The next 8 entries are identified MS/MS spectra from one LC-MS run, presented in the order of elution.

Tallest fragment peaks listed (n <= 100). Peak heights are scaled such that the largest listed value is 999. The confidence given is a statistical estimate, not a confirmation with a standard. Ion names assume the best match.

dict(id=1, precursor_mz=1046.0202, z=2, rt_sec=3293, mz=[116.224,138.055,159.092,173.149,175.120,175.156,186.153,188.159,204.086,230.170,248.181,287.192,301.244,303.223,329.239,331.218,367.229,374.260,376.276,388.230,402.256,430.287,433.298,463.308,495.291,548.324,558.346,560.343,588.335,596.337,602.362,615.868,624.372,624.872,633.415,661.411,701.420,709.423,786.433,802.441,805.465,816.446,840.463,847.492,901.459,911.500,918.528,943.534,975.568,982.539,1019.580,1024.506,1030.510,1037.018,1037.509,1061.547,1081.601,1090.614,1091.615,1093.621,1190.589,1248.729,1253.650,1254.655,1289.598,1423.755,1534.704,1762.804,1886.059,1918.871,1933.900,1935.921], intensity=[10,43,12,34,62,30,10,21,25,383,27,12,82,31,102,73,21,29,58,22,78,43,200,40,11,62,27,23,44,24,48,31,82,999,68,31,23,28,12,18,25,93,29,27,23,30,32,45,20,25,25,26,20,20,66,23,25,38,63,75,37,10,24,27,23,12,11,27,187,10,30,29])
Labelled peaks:
| m/z | ion |
|---|---|
| 175.12 | y1 |
| 388.23 | y4 |
| 602.36 | y6 |
| 802.44 | y8 |
| 1061.55 | y10 |
| 1190.59 | y11 |
| 1762.80 | y16 |
| 329.24 | b1 |
| 430.29 | b2 |
| 558.35 | b3 |
| 786.43 | b5 |
| 901.46 | b6 |
| 1030.51 | b7 |
| 1289.60 | b9 |
| 301.24 | a1 |
| 1037.02 | precursor-H2O^2+ |
| 1037.51 | precursor-NH3^2+ |
| 230.17 | intact tag |
Call: (+229.16)-VTQNNDEC(+57.02)VAETLAAAR, probability 0.99
Formula: C82[13C]4H144N25[15N]O32S
Backbone bonds with an ion: 10 of 16
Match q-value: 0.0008
Precursor neutral mass: 2090.026 Da
Residues the ladder does not order: C8-V9, A10-E11, T12-L13

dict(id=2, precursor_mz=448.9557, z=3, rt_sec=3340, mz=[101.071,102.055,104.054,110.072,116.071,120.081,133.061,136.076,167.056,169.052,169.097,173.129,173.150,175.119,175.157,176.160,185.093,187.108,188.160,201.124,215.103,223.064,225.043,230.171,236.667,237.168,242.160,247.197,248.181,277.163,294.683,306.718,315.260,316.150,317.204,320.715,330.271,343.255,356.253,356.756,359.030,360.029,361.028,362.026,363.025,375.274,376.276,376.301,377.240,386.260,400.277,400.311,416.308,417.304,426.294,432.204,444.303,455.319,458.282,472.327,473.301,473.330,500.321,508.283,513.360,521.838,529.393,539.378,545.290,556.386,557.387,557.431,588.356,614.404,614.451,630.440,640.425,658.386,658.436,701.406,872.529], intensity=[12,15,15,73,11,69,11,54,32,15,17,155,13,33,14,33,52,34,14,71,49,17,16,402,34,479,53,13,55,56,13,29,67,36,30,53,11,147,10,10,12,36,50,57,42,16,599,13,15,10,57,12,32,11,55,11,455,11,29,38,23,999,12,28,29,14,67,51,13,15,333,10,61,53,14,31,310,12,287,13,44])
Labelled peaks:
| m/z | ion |
|---|---|
| 376.28 | y1 |
| 473.33 | y2 |
| 237.17 | y2^2+ |
| 588.36 | y3 |
| 294.68 | y3^2+ |
| 343.26 | b1 |
| 444.30 | b2 |
| 557.39 | b3 |
| 658.44 | b4 |
| 872.53 | b6 |
| 455.32 | y2-H2O |
| 426.29 | b2-H2O |
| 539.38 | b3-H2O |
| 640.43 | b4-H2O |
| 315.26 | a1 |
| 416.31 | a2 |
| 529.39 | a3 |
| 630.44 | a4 |
| 173.13 | int. TV-CO |
| 187.11 | int. VD-CO |
| 201.12 | int. TV |
| 215.10 | int. VD |
| 316.15 | int. TVD |
| 230.17 | intact tag |
Call: (+229.16)-LTITVDPK(+229.16), probability 0.99
Formula: C56[13C]8H111N11[15N]2O17
Backbone bonds with an ion: 7 of 7
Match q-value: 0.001
Precursor neutral mass: 1343.845 Da
Residues the ladder does not order: none

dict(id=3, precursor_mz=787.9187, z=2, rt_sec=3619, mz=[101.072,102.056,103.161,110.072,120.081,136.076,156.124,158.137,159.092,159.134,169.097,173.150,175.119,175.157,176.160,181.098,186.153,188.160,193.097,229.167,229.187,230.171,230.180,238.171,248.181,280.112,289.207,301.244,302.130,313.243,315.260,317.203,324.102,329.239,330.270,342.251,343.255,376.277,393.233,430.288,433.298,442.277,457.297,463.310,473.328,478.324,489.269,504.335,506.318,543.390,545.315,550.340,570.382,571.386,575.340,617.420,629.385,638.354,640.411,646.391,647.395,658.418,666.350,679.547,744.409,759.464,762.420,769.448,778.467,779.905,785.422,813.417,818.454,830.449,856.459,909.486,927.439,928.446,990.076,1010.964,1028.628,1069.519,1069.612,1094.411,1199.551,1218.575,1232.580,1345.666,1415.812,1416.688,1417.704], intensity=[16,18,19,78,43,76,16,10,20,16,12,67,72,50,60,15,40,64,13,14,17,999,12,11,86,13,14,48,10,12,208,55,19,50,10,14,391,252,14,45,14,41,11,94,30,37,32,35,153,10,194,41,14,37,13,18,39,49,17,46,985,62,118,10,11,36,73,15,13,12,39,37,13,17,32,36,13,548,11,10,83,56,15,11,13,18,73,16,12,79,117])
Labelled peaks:
| m/z | ion |
|---|---|
| 376.28 | y1 |
| 463.31 | y2 |
| 550.34 | y3 |
| 647.40 | y4 |
| 762.42 | y5 |
| 909.49 | y6 |
| 1069.52 | y7 |
| 1232.58 | y8 |
| 343.26 | b1 |
| 506.32 | b2 |
| 666.35 | b3 |
| 813.42 | b4 |
| 928.45 | b5 |
| 1199.55 | b8 |
| 629.39 | y4-H2O |
| 744.41 | y5-H2O |
| 315.26 | a1 |
| 478.32 | a2 |
| 638.35 | a3 |
| 785.42 | a4 |
| 324.10 | int. YC(+57.02) |
| 120.08 | imm F |
| 136.08 | imm Y |
| 230.17 | intact tag |
Call: (+229.16)-LYC(+57.02)FDPSSK(+229.16), probability 0.99
Formula: C66[13C]8H113N13[15N]2O20S
Backbone bonds with an ion: 8 of 8
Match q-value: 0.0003
Precursor neutral mass: 1573.823 Da
Residues the ladder does not order: none

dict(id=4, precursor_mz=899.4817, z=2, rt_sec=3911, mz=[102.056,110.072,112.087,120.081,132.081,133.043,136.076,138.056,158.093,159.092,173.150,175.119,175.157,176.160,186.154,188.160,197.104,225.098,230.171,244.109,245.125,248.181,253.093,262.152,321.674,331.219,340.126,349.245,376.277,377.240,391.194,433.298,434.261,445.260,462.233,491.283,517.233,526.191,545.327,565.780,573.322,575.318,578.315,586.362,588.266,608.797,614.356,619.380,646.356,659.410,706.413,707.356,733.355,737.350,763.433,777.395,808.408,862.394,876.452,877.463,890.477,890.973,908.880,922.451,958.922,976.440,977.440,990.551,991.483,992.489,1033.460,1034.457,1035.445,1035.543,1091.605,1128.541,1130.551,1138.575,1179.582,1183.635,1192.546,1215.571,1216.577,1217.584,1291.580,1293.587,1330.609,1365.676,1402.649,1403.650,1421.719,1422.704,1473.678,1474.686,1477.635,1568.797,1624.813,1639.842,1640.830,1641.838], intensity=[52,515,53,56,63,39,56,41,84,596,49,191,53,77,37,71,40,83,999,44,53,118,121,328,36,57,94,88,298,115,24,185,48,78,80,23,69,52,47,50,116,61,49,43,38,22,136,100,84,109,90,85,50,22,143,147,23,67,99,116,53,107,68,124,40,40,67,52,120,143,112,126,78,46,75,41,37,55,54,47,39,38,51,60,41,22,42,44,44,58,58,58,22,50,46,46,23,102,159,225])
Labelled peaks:
| m/z | ion |
|---|---|
| 376.28 | y1 |
| 433.30 | y2 |
| 619.38 | y3 |
| 706.41 | y4 |
| 763.43 | y5 |
| 990.55 | y7 |
| 1091.61 | y8 |
| 1421.72 | y12 |
| 377.24 | b1 |
| 434.26 | b2 |
| 491.28 | b3 |
| 578.32 | b4 |
| 707.36 | b5 |
| 808.41 | b6 |
| 922.45 | b7 |
| 1035.54 | b8 |
| 1179.58 | b10 |
| 1365.68 | b11 |
| 1422.70 | b12 |
| 349.25 | a1 |
| 890.48 | precursor-H2O^2+ |
| 890.97 | precursor-NH3^2+ |
| 102.06 | imm E |
| 120.08 | imm F |
| 159.09 | imm W |
| 230.17 | intact tag |
Call: (+229.16)-FGGSETNLGSWGK(+229.16), probability 0.99
Formula: C75[13C]8H126N18[15N]2O24
Backbone bonds with an ion: 12 of 12
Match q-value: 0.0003
Precursor neutral mass: 1796.949 Da
Residues the ladder does not order: none

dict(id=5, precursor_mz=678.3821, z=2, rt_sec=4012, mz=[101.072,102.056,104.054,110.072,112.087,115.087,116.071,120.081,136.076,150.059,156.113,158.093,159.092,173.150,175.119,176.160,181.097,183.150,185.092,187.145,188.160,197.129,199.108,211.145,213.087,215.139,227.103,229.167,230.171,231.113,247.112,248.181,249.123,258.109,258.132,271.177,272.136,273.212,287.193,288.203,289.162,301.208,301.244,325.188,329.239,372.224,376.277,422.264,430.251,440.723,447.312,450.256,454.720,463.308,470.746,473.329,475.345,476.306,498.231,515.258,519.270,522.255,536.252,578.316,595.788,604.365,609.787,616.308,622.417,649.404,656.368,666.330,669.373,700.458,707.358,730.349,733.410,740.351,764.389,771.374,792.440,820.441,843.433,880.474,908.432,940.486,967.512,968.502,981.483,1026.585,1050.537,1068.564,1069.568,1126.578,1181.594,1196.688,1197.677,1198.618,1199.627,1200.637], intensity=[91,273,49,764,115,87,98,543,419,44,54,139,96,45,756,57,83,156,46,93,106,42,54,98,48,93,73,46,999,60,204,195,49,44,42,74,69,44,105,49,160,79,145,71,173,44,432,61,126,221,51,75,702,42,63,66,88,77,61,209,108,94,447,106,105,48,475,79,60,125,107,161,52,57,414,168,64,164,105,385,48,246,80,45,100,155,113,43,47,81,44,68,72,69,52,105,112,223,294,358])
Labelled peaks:
| m/z | ion |
|---|---|
| 175.12 | y1 |
| 288.20 | y2 |
| 649.40 | y5 |
| 1069.57 | y8 |
| 287.19 | b1 |
| 450.26 | b2 |
| 578.32 | b3 |
| 707.36 | b4 |
| 820.44 | b5 |
| 967.51 | b6 |
| 1068.56 | b7 |
| 158.09 | y1-NH3 |
| 271.18 | y2-NH3 |
| 372.22 | y3-NH3 |
| 422.26 | a2 |
| 669.37 | precursor-H2O^2+ |
| 101.07 | imm Q |
| 102.06 | imm E |
| 112.09 | imm R-NH3 |
| 120.08 | imm F |
| 136.08 | imm Y |
| 230.17 | intact tag |
Call: (+229.16)-GYQEIFTLR, probability 0.99
Formula: C60[13C]4H99N14[15N]O17
Backbone bonds with an ion: 8 of 8
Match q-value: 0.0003
Precursor neutral mass: 1354.750 Da
Residues the ladder does not order: none

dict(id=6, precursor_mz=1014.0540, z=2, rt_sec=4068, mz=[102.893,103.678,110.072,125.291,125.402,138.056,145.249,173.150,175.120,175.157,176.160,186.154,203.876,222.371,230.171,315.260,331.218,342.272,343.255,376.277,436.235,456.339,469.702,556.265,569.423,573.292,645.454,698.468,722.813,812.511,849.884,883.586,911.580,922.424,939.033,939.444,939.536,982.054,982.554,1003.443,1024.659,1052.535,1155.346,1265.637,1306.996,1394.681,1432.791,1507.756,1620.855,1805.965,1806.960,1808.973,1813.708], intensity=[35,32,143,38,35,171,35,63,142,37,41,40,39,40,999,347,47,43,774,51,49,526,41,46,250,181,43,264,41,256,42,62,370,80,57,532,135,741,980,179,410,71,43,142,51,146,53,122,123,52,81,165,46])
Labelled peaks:
| m/z | ion |
|---|---|
| 175.12 | y1 |
| 436.24 | y3 |
| 573.29 | y4 |
| 1003.44 | y8 |
| 343.26 | b1 |
| 456.34 | b2 |
| 569.42 | b3 |
| 698.47 | b4 |
| 812.51 | b5 |
| 911.58 | b6 |
| 1024.66 | b7 |
| 556.27 | y4-NH3 |
| 939.44 | y8-CH4SO |
| 1052.54 | y9-CH4SO |
| 1265.64 | y11-CH4SO |
| 1394.68 | y12-CH4SO |
| 1620.86 | y14-CH4SO |
| 315.26 | a1 |
| 883.59 | a6 |
| 982.05 | precursor-CH4SO^2+ |
| 110.07 | imm H |
| 230.17 | intact tag |
| 982.55 | precursor-CH4SO^2+ isotope |
Call: (+229.16)-ILLENVIPGM(+15.99)EHNFR, probability 0.95
Formula: C88[13C]4H148N23[15N]O25S
Backbone bonds with an ion: 10 of 14
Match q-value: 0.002
Precursor neutral mass: 2026.093 Da
Residues the ladder does not order: P8-E11, N13-F14

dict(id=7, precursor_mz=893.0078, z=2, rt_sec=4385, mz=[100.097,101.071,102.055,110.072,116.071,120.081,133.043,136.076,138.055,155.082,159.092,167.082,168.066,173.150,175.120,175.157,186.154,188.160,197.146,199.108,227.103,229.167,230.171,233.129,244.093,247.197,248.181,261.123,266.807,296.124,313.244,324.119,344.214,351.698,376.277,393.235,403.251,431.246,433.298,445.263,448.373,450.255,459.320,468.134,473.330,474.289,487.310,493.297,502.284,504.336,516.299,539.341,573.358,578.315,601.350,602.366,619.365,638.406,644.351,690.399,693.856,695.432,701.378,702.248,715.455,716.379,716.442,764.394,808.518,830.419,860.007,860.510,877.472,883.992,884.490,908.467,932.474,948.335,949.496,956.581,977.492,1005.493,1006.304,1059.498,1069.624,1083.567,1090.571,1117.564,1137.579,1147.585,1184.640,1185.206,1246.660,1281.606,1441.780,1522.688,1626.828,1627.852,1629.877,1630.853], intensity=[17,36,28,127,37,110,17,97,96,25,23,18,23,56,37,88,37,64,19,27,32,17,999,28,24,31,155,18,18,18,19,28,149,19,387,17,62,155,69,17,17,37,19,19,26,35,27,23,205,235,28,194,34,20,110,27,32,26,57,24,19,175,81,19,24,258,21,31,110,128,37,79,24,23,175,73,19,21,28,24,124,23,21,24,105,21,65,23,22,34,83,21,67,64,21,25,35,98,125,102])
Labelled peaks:
| m/z | ion |
|---|---|
| 376.28 | y1 |
| 539.34 | y2 |
| 638.41 | y3 |
| 695.43 | y4 |
| 808.52 | y5 |
| 1069.62 | y7 |
| 1184.64 | y8 |
| 1441.78 | y11 |
| 344.21 | b1 |
| 431.25 | b2 |
| 502.28 | b3 |
| 601.35 | b4 |
| 716.38 | b5 |
| 830.42 | b6 |
| 977.49 | b7 |
| 1090.57 | b8 |
| 1147.59 | b9 |
| 1246.66 | b10 |
| 403.25 | a2 |
| 474.29 | a3 |
| 573.36 | a4 |
| 949.50 | a7 |
| 883.99 | precursor-H2O^2+ |
| 884.49 | precursor-NH3^2+ |
| 120.08 | imm F |
| 136.08 | imm Y |
| 230.17 | intact tag |
Call: (+229.16)-NSAVDNFLGVYK(+229.16), probability 0.90
Formula: C76[13C]8H131N17[15N]2O23
Backbone bonds with an ion: 11 of 11
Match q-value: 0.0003
Precursor neutral mass: 1784.001 Da
Residues the ladder does not order: none

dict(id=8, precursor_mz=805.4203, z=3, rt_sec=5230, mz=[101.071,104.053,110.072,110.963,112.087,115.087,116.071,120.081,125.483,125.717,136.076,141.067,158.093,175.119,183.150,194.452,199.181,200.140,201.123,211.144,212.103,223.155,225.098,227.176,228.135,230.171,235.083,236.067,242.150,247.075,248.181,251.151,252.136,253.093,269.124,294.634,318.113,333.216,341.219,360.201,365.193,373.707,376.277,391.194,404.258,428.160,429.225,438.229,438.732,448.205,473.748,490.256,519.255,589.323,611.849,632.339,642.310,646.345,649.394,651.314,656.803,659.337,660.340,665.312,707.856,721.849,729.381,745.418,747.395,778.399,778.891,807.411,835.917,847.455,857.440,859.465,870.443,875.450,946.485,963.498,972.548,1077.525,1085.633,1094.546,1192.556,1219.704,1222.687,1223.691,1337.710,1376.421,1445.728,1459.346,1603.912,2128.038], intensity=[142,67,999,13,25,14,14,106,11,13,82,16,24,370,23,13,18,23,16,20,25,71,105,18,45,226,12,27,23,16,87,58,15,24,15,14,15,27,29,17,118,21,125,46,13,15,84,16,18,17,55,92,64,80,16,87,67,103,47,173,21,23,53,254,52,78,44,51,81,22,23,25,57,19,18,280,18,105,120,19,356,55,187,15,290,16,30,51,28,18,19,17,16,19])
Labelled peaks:
| m/z | ion |
|---|---|
| 175.12 | y1 |
| 391.19 | y3 |
| 519.26 | y4 |
| 632.34 | y5 |
| 745.42 | y6 |
| 859.47 | y7 |
| 972.55 | y8 |
| 1085.63 | y9 |
| 1222.69 | y10 |
| 611.85 | y10^2+ |
| 1337.71 | y11 |
| 490.26 | b2 |
| 589.32 | b3 |
| 646.35 | b4 |
| 747.40 | b5 |
| 875.45 | b6 |
| 946.49 | b7 |
| 1077.53 | b8 |
| 1192.56 | b9 |
| 665.31 | b10^2+ |
| 721.85 | b11^2+ |
| 778.40 | b12^2+ |
| 158.09 | y1-NH3 |
| 729.38 | b5-H2O |
| 857.44 | b6-H2O |
| 656.80 | b10-NH3^2+ |
| 333.22 | a1 |
| 847.46 | a6 |
| 199.18 | int. LI-CO |
| 200.14 | int. IN-CO |
| 223.16 | int. HL-CO |
| 225.10 | int. DH-CO |
| 227.18 | int. LI |
| 228.14 | int. IN |
| 242.15 | int. LQ |
| 247.08 | int. MD |
| 251.15 | int. HL |
| 253.09 | int. DH |
| 318.11 | int. AMD |
| 341.22 | int. LIN |
| 101.07 | imm Q |
| 104.05 | imm M |
| 110.07 | imm H |
| 112.09 | imm R-NH3 |
| 230.17 | intact tag |
Call: (+229.16)-MEVGTQAMDHLINILQTDR, probability 0.99
Formula: C99[13C]4H173N28[15N]O33S2
Backbone bonds with an ion: 16 of 18
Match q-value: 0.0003
Precursor neutral mass: 2413.239 Da
Residues the ladder does not order: M1-E2, T17-D18

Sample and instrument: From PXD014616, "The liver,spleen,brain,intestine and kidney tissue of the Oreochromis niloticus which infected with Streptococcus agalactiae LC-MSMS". The biological source of the sample is Oreochromis niloticus niloticus. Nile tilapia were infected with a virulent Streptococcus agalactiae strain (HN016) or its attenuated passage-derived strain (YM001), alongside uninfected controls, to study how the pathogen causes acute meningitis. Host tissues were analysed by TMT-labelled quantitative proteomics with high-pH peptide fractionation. Experimental condition: fraction: 5. Protease: trypsin. Which instrument and fragmentation? Q Exactive and HCD.